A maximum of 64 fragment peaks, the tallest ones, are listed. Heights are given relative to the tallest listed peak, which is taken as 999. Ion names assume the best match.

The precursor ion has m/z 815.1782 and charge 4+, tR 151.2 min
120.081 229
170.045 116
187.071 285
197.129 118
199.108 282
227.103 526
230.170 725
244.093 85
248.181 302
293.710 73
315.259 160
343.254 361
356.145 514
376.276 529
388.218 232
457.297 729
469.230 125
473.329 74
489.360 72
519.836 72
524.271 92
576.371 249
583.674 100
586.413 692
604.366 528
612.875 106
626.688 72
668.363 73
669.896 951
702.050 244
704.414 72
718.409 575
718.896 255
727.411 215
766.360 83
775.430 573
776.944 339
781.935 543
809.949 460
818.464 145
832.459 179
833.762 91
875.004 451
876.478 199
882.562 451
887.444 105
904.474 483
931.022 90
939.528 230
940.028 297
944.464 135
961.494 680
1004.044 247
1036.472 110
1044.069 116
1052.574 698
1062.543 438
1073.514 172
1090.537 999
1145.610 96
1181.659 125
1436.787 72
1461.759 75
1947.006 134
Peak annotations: 376.28: y1 +K[TMT6plex] | 489.36: y2 +L | 586.41: y3 +P | 293.71: y3^2 | 882.56: y6 +PAQ | 519.84: y7^2 +R | 612.88: y8^2 +W | 669.90: y9^2 +N | 727.41: y10^2 +D | 776.94: y11^2 +V | 343.25: b1 +[TMT6plex]-L | 457.30: b2 +N | 604.37: b3 +F | 718.41: b4 +N | 775.43: b5 +G | 904.47: b6 +E | 961.49: b7 +G | 1090.54: b8 +E | 1436.79: y10-NH3 | 718.90: y10-NH3^2 | 887.44: b6-NH3 | 944.46: b7-NH3 | 1073.51: b8-NH3 | 315.26: a1 | 576.37: a3 | 876.48: a6 | 1062.54: a8 | 187.07: GE internal | 199.11: EP-CO internal | 227.10: EP internal | 244.09: GEG internal | 356.15: EPE internal | 469.23: PEEL internal | 120.08: immonium F | 230.17: cleaved tag
Candidate: [TMT6plex]-LNFNGEGEPEELM[Oxidation]VDNWRPAQPLK[TMT6plex]
Reliability: strong, 90%
PTMs: a TMT 6/10/11-plex tag on the N-terminus, oxidation on M13 and a TMT 6/10/11-plex tag on K24; Formula: C139[13C]8H227N35[15N]2O44S; Error: +7.5 ppm; Share of listed intensity explained: 70%; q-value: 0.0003; From protein: Carbonic anhydrase 2 (CA2, P00918); Location: 228-251; Protein's organism: Homo sapiens; Stretches of unproven order: P9-M13, P19-Q21

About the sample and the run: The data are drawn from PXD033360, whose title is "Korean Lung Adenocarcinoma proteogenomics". The sample was prepared from Homo sapiens. Enzyme used for proteolysis: trypsin. Mass spectrometer Q Exactive, fragmentation HCD.